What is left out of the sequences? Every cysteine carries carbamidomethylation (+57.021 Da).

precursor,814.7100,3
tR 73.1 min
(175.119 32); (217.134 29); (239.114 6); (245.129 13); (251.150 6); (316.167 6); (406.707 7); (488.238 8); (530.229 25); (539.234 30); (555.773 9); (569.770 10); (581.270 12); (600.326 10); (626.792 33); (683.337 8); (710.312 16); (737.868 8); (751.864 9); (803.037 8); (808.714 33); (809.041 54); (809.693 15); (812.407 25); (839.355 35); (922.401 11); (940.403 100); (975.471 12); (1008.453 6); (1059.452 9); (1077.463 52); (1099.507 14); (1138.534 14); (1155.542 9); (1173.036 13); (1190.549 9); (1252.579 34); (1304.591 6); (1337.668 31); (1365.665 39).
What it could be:
#1 PFAQRPDYYNLHTEENYER: 99%
Chemical formula: C109H152N30O35 | Precursor mass error: +1.9 ppm | Intensity explained: 93% | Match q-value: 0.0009 | Measured neutral mass: 2441.108 Da | Specificity: one end was not made by the enzyme
Fragment ions: 175.119 y(1), 217.134 a(2), 239.114 int HT, 245.129 b(2), 251.150 int LH, 316.167 b(3), 406.707 b(7)++, 488.238 b(8)++, 530.229 y(8)-H2O++, 539.234 y(8)++, 569.770 b(9)++, 581.270 y(4), 600.326 b(5), 626.792 b(10)++, 683.337 b(11)++, 710.312 y(5), 751.864 b(12)++, 808.714 prec-H2O+++, 809.041 prec-NH3+++, 812.407 b(7), 839.355 y(6), 922.401 y(7)-H2O, 940.403 y(7), 975.471 b(8), 1059.452 y(8)-H2O, 1077.463 y(8), 1099.507 y(17)++, 1138.534 b(9), 1173.036 y(18)++, 1190.549 y(9), 1252.579 b(10), 1304.591 y(10), 1337.668 a(11), 1365.665 b(11)

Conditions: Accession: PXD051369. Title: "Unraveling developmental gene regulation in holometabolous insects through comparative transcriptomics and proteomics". The sample was prepared from Bombyx mori. The digesting enzyme was trypsin. Mass spectrometer: Orbitrap Exploris 480. Fragmentation method: HCD.